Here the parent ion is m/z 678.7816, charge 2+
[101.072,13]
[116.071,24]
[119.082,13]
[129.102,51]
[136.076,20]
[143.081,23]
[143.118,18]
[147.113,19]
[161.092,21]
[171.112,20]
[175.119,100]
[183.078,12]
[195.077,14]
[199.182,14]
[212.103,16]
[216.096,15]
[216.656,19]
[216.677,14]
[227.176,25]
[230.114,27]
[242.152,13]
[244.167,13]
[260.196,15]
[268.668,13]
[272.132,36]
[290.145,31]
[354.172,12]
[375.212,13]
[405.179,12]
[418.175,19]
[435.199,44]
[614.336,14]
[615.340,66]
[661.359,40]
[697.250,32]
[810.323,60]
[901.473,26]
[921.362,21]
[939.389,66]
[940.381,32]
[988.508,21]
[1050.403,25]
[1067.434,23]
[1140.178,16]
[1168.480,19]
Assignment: STTQELM[Dioxidation]EDDR (fairly high, 90%)
Matched intensity: 40% | Cleavages seen: 7 of 10 | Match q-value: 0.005 | From protein: Epiplakin (EPPK1, P58107) | Protein positions: 2205-2215 | Organism: Homo sapiens
Identified fragments:
175.12  y1
939.39  y7
810.32  y6
272.13  y2-H2O
697.25  y5
290.15  y2
1050.40  b9-NH3
1067.43  b9
161.09  a2
921.36  y7-H2O
1168.48  y9
101.07  imm(Q)
405.18  y3

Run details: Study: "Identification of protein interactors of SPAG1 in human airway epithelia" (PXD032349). Species: Homo sapiens. Peptides were generated by digestion with trypsin. Spectra from Q Exactive HF, fragmentation method HCD.